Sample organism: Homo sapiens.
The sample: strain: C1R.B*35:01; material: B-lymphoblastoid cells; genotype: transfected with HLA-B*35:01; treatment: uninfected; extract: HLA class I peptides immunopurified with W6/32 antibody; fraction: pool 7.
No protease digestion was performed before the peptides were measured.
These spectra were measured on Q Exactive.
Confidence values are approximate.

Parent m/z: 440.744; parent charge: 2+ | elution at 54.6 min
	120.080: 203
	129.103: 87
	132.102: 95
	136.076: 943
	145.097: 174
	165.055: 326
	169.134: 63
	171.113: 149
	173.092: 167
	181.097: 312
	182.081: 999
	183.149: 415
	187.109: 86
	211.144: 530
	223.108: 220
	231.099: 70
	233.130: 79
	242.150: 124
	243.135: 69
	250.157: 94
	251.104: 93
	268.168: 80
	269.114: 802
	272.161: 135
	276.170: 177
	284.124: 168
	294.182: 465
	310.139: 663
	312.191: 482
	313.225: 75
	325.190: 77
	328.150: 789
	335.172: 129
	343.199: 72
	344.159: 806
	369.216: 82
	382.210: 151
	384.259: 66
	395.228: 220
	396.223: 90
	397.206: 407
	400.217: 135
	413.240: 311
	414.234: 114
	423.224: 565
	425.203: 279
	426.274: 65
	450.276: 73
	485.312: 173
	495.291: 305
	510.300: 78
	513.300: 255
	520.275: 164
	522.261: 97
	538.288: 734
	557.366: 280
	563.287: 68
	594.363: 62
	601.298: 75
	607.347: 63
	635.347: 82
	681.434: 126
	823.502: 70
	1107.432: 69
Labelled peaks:
136.076 immonium Y
145.097 a2
173.092 b2
182.081 y1
242.150 internal AVA
251.104 y2-H2O
269.114 y2
272.161 b3
325.190 b4-H2O
343.199 b4
382.210 b5-H2O
400.217 b5
485.312 a6
495.291 b6-H2O
513.300 b6
520.275 y5-H2O
538.288 y5
594.363 b7-H2O
Top hit: TAVAGLVSY - 0.99
Mods: none
Monoisotopic mass: 879.4702 Da
Intensity explained: 36%
Bonds covered: 7 of 8
Order not fixed by the main ion series: T1-A2